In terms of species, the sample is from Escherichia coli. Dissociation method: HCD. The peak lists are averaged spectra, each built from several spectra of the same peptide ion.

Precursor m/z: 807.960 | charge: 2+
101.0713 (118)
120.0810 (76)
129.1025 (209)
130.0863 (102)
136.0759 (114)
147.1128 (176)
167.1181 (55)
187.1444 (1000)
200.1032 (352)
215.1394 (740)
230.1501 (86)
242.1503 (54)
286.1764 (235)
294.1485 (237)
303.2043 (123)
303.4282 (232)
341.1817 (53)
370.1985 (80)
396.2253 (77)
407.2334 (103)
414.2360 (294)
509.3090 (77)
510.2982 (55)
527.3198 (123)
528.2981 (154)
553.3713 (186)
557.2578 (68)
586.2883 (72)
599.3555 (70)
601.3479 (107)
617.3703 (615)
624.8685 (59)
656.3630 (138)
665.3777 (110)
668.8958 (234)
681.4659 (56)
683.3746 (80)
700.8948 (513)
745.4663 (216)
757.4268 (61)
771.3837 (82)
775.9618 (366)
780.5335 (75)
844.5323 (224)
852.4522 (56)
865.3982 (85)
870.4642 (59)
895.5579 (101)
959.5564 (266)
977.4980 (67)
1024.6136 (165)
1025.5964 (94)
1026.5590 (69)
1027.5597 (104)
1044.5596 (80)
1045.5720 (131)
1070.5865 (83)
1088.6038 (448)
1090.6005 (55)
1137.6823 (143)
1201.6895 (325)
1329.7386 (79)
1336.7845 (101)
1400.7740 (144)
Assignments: 187.1444 = a2; 215.1394 = b2; 617.3703 = y5; 700.8948 = y12^2; 1088.6038 = y9; 775.9618 = p-CH4SO^2; 200.1032 = internal-AQ; 1201.6895 = y10; 414.2360 = b4; 959.5564 = y8; 294.1485 = y2; 286.1764 = b3; 668.8958 = y12-CH4SO^2; 844.5323 = y7; 745.4663 = y6; 129.1025 = y1-H2O; 553.3713 = y5-CH4SO; 147.1128 = y1; 1024.6136 = y9-CH4SO; 1400.7740 = y12; 1137.6823 = y10-CH4SO; 656.3630 = b6; 527.3198 = b5; 101.0713 = imm Q; 665.3777 = y11^2; 601.3479 = y10^2; 407.2334 = y3; 130.0863 = y1-NH3; 895.5579 = y8-CH4SO; 1336.7845 = y12-CH4SO; 230.1501 = y2-CH4SO; 1070.5865 = y9-H2O; 771.3837 = b7; 1329.7386 = y11; 509.3090 = b5-H2O; 396.2253 = b4-H2O; 780.5335 = y7-CH4SO; 870.4642 = b8; 681.4659 = y6-CH4SO; 852.4522 = b8-H2O; 510.2982 = b5-NH3; 242.1503 = internal-QL
Call: TIAQLEDVKPLLM[Oxidation]K - secure
Mods: oxidation on M13
Molecular formula: C72H127N17O22S
Protein: High-affinity zinc uptake system protein ZnuA (znuA, P39172)
Location: 103-116
Taxon: Escherichia coli